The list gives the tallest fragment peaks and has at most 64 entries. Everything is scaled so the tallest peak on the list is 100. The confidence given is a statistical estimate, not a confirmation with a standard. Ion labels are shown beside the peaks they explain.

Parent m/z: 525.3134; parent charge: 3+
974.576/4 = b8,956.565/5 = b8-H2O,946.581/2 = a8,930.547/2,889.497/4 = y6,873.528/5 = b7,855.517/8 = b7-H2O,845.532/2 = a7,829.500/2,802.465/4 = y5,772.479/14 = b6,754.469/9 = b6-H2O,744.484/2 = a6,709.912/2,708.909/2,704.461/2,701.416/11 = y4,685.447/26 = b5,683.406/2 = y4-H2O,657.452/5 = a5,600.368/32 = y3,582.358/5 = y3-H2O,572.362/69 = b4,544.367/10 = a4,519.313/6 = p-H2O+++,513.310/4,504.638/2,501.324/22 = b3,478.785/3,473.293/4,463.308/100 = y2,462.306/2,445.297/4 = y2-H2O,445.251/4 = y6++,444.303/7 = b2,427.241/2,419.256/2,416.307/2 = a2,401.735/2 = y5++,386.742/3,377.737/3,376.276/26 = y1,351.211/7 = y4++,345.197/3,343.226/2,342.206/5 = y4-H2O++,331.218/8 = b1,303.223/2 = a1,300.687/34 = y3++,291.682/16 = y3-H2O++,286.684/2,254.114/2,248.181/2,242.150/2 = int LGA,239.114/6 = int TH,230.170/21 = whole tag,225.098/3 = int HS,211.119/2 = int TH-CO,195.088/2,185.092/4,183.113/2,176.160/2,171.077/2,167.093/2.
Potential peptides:
- (tmt)-TLGALSTTHSK(tmt) - very strong, 99%
Mass error: -3.6 ppm | Share of listed intensity explained: 89% | Bond coverage: 10 of 10 | Measured neutral mass: 1572.918 Da | Residues the ladder does not order: none

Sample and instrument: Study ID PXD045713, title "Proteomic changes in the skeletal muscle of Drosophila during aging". The biological source of the sample is Drosophila melanogaster. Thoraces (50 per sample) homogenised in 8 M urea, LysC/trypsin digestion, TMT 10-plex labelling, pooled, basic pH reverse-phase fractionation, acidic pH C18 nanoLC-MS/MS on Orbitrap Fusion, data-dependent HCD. Sample conditions: run type: fraction series; strain: w1118; material: thorax (skeletal muscle), male; mixed conditions: age 1 week and 8 weeks; fraction: 4. Digestion: trypsin. MS instrument: Orbitrap Fusion | fragmentation: HCD.